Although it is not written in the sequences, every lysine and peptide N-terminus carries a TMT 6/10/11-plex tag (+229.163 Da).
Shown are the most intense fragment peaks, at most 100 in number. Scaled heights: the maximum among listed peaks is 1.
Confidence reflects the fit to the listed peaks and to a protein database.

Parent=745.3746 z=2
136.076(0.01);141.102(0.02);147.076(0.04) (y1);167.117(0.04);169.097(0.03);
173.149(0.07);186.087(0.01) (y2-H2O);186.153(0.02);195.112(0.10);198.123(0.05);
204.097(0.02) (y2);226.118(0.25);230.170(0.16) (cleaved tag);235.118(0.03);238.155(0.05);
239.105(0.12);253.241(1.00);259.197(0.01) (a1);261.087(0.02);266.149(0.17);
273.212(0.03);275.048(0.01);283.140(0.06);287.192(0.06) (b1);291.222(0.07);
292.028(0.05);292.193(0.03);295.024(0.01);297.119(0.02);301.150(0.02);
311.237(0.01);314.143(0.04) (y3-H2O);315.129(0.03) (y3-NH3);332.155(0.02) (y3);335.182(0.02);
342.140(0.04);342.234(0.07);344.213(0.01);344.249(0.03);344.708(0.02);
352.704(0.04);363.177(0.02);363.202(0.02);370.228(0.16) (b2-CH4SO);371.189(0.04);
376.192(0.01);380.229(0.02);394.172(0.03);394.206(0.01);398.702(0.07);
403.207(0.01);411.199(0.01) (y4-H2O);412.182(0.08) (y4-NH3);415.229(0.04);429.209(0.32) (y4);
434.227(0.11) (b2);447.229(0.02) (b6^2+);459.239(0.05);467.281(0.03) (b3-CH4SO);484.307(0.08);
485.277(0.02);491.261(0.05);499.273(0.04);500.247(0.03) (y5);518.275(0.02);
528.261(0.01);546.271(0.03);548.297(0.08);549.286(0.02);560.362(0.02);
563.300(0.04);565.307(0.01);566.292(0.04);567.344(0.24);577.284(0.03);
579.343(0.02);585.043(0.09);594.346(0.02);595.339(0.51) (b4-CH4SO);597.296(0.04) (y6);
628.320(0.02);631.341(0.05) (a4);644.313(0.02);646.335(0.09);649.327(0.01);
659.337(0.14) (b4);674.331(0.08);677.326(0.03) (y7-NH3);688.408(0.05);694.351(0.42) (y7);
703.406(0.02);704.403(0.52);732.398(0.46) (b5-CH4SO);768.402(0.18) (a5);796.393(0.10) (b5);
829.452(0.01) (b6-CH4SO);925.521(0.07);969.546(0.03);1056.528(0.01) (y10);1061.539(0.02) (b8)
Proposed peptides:
  GM(ox)PQHPPAPQGQ (prob. 0.99)
PTMs: oxidation on M2
Molecular formula: C61[13C]4H101N18[15N]O19S
Precursor mass error: +0.0 ppm
Taxon: Homo sapiens
Measured neutral mass: 1488.735 Da
Peptide ends: one end was not made by the enzyme
Order not shown by the fragments: P3-Q4

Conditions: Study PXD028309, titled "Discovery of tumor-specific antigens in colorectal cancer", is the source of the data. Sample: Homo sapiens. The study searches for MHC class I-presented tumor-specific antigens in colorectal cancer using a proteogenomic approach with personalized RNA-seq databases. Immunopeptidomes were profiled from colorectal cancer cell lines (four TMT-multiplexed technical replicates per line) and from patient tumors with matched normal adjacent tissue multiplexed in one run per patient. Sample conditions: material: colon tissue (tumor and matched normal adjacent tissue); clinical group: colorectal cancer patient; extract: MHC class I immunoprecipitation (W6/32); tmt channels: normal adjacent tissue (126) and tumor (127N). The proteins had been digested by trypsin. Instrument | Orbitrap Exploris 480.